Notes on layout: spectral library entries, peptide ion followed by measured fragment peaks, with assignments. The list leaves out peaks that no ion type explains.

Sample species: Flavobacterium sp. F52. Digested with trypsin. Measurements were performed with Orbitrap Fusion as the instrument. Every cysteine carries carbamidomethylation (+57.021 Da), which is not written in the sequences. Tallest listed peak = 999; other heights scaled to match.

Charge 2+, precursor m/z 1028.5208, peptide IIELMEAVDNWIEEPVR
* 356.215 = 489 b3
* 371.240 = 635 y3
* 374.176 = 188 internal-ELM
* 441.305 = 308 a4
* 469.300 = 883 b4
* 500.281 = 865 y4
* 600.341 = 184 b5
* 629.327 = 999 y5
* 729.380 = 494 b6
* 742.406 = 609 y6
* 794.377 = 114 y13^2
* 800.421 = 827 b7
* 899.478 = 248 b8
* 928.482 = 282 y7
* 1014.530 = 116 b9
* 1020.020 = 146 parent-NH3^2
* 1157.568 = 174 y9
* 1256.634 = 316 y10
* 1327.668 = 104 y11
Confidence: 99%